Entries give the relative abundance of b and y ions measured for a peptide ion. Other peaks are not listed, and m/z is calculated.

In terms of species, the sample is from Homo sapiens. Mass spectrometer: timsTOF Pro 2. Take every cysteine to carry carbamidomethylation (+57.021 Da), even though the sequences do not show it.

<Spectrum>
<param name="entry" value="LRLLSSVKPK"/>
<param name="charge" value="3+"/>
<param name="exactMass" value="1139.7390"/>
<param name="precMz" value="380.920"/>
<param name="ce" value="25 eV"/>
<moz>244.166 270.192 279.684 372.261 383.277 471.329 496.361 583.393 645.393 670.425 769.493</moz>
<intensity>29 26 68 36 36 52 36 100 46 18 37</intensity>
<label>"y2" "b2" "y5 2+" "y3" "b3" "y4" "b4" "b5" "y6" "b6" "b7"</label>
</Spectrum>

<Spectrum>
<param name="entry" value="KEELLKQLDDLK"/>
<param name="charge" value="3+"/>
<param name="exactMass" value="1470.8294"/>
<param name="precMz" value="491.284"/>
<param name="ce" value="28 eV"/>
<moz>258.145 260.197 366.200 371.229 375.224 387.187 430.248 435.258 486.790 490.251 491.800 500.271 543.332 549.314 603.335 606.827 607.853 613.356 663.369 672.374 731.393 741.451 859.488 869.509 972.572 982.593 1085.656 1097.620 1212.647</moz>
<intensity>14 54 42 12 27 28 28 26 18 71 10 52 13 17 82 100 43 82 36 70 86 36 61 13 8 12 11 10 7</intensity>
<label>"b2" "y2" "y6 2+" "b6 2+" "y3" "b3" "y7 2+" "b7 2+" "y8 2+" "y4" "b8 2+" "b4" "y9 2+" "b9 2+" "y5" "b10 2+" "y10 2+" "b5" "b11 2+" "y11 2+" "y6" "b6" "y7" "b7" "y8" "b8" "y9" "b9" "b10"</label>
</Spectrum>

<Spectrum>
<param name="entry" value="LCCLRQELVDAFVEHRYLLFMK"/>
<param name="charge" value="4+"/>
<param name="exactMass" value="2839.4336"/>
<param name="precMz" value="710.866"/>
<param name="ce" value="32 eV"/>
<moz>274.122 434.153 480.723 537.265 538.306 554.310 644.313 668.366 703.338 741.900 777.419 814.453 831.396 834.932 884.466 941.008 960.439 1073.523 1152.075 1172.591</moz>
<intensity>37 52 88 32 35 59 61 84 33 56 45 98 37 100 44 56 30 38 18 44</intensity>
<label>"b2" "b3" "b7 2+" "b8 2+" "y4" "y8 2+" "b10 2+" "y10 2+" "b5" "y11 2+" "y12 2+" "y6" "b6" "y13 2+" "y14 2+" "y15 2+" "b7" "b8" "b18 2+" "b9"</label>
</Spectrum>

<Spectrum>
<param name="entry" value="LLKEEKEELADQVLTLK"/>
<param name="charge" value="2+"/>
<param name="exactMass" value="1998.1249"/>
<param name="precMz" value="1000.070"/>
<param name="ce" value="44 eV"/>
<moz>484.313 613.356 741.451 816.483 887.520 999.536 1000.604 1129.646 1258.689 1298.684</moz>
<intensity>52 86 65 75 53 39 8 23 19 100</intensity>
<label>"b4" "b5" "b6" "y7" "y8" "b8" "y9" "y10" "y11" "b11"</label>
</Spectrum>

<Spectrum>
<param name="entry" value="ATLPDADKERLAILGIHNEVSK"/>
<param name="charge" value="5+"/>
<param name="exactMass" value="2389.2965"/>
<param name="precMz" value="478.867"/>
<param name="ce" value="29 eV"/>
<moz>555.319 569.293 576.299 713.358 883.463 911.513 996.547</moz>
<intensity>57 100 51 62 43 55 22</intensity>
<label>"y10 2+" "b6" "y5" "y6" "y8" "y16 2+" "y9"</label>
</Spectrum>